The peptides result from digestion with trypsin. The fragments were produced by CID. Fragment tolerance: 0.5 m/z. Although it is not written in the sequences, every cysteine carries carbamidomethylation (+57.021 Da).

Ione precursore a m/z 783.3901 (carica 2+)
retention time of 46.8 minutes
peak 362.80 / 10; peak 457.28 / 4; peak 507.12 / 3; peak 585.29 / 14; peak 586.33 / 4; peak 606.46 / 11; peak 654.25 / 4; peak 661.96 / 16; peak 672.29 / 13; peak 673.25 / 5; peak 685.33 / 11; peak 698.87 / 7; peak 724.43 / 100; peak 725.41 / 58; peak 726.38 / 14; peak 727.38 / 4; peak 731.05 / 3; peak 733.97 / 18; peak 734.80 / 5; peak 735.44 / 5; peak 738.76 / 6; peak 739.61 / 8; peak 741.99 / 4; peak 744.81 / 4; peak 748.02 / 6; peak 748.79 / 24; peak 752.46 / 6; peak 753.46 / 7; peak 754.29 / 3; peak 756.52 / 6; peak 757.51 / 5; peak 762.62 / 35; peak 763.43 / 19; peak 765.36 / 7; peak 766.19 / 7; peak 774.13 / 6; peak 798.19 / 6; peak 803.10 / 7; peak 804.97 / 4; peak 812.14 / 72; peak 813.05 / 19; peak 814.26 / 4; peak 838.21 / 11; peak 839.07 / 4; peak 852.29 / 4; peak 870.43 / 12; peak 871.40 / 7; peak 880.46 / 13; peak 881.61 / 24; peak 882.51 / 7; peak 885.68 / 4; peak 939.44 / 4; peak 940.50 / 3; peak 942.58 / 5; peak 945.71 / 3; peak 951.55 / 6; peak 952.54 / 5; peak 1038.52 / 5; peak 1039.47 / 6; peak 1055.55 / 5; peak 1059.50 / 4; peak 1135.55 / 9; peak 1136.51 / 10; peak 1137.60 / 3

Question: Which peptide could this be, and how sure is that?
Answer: DQPAVLGAEPGMQPR
Conf.: 99%
Not ruled out: none in contention

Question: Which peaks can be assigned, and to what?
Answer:
| m/z | ion |
|---|---|
| 606.46 | b6-H2O+ |
| 661.96 | y13++ |
| 685.33 | y6+ |
| 724.43 | a8+ |
| 735.44 | b8-NH3+ |
| 752.46 | b8+ |
| 881.61 | b9+ |
| 882.51 | b9+ isotope |
| 942.58 | y9+ |
| 1038.52 | y10-NH3+ |
| 1055.55 | y10+ |
| 1136.51 | y11-H2O+ |

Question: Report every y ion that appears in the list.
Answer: y6, y9, y10 and y13.

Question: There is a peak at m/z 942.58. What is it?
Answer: You are looking at y9+ at m/z 942.58, which corresponds to the last 9 residues (GAEPGMQPR), charge 1+.

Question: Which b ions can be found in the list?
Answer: b8 and b9.